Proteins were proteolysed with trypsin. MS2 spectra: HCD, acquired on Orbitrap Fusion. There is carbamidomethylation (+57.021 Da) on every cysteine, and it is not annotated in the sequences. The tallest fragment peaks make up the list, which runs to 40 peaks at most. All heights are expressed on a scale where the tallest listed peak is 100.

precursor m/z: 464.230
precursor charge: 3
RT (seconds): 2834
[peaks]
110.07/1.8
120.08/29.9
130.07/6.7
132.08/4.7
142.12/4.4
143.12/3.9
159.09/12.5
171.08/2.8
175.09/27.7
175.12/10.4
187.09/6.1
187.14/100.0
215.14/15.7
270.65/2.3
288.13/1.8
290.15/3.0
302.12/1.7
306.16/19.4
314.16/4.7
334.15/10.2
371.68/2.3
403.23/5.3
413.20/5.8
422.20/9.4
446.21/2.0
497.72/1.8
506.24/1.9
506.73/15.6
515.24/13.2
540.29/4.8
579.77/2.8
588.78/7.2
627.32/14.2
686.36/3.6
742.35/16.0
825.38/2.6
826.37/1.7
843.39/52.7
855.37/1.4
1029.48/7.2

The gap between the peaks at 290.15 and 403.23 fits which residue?
The interval measures 113.08 and matches leucine or isoleucine (L/I), residue mass 113.08.

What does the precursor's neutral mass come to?
The expression (m/z − 1.00728) × 3 evaluates to 1389.668 Da.

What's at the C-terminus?
Arginine [R].

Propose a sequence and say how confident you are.
- TIFWTDSHLDR (prob. 99%)

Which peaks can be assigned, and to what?
187.14 → a2
843.39 → y7
120.08 → imm. F
306.16 → int(FW-CO)
742.35 → y6
215.14 → b2
506.73 → y8-NH3++
627.32 → y5
515.24 → y8++
159.09 → imm. W
175.12 → y1
334.15 → int(FW)
422.20 → y7++
1029.48 → y8
588.78 → y9++
413.20 → y7-H2O++
403.23 → y3
540.29 → y4
314.16 → y5++
290.15 → y2
579.77 → y9-H2O++
825.38 → y7-H2O
371.68 → y6++
270.65 → y4++
506.24 → y8-H2O++
110.07 → imm. H
288.13 → int(WT)
826.37 → y7-NH3

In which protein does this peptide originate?
Nidogen 1 (Nid1, F1LM84), residues 1033 to 1043.